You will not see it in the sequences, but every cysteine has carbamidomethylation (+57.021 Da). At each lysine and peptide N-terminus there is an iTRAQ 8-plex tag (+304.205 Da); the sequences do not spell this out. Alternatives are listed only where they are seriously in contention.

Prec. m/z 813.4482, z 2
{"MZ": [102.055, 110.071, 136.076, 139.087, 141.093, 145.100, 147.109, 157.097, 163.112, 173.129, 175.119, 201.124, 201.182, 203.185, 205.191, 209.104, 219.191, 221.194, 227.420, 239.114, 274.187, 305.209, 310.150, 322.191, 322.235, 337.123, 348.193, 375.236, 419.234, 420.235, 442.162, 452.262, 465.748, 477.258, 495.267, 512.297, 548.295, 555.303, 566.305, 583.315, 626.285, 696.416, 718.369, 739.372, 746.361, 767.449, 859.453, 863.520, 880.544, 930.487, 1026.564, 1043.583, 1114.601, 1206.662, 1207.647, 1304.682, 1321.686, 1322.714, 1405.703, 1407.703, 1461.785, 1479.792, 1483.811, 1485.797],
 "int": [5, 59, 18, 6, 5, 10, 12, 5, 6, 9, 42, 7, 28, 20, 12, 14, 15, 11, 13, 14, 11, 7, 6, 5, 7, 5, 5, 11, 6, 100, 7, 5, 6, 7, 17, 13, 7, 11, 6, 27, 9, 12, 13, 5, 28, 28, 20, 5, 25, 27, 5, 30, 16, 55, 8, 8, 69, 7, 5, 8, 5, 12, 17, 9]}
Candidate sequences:
1) DYYLALAHTVR, probability 99%
Modifications: only the fixed ones
Mass error: -3.8 ppm
Neutral mass: 1624.882 Da
Fragment ions:
ion	m/z
imm. H	110.07
imm. Y	136.08
internal TV-CO	173.13
y1	175.12
internal TV	201.12
internal AH	209.10
internal HT	239.11
y2	274.19
internal AHT	310.15
internal YLA	348.19
y3	375.24
b1	420.24
y4-NH3	495.27
y4	512.30
a2	555.30
y5-NH3	566.31
y6	696.42
a3	718.37
b3	746.36
y7	767.45
b4	859.45
y8-NH3	863.52
y8	880.54
b5	930.49
y9-NH3	1026.56
b6	1043.58
b7	1114.60
y10	1206.66

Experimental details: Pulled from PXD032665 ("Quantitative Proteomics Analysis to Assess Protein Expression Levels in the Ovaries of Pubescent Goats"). Species of origin: Capra hircus. The sample: strain: Anhui white goat; material: ovary; itraq mix: prepubertal and pubertal ovaries. Protease for the digest: trypsin. Spectrometer: Q Exactive HF.